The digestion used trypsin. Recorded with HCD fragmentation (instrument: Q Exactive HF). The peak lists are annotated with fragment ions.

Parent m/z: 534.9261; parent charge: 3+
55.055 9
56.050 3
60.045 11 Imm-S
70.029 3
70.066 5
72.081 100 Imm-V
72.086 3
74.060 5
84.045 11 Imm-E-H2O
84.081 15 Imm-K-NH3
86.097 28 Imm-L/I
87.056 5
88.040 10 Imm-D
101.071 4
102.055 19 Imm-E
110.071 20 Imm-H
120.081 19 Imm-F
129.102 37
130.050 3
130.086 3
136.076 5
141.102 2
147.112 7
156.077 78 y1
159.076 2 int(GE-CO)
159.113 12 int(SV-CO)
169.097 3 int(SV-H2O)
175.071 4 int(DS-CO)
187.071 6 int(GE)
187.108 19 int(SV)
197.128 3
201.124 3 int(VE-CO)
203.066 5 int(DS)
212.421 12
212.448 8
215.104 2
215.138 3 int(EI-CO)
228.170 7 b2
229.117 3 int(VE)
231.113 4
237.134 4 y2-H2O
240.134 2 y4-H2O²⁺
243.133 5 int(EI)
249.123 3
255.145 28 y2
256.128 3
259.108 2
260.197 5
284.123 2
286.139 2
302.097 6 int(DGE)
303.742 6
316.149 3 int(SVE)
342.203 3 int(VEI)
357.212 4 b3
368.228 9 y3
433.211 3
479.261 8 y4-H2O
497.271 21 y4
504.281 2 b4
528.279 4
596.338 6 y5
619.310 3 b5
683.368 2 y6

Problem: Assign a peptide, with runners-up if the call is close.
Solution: VKEFDGEDSVEIVH
Posterior probability: 99%

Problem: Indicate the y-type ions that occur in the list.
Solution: y1, y2, y3, y4, y5 and y6.

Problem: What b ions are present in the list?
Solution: b2, b3, b4 and b5.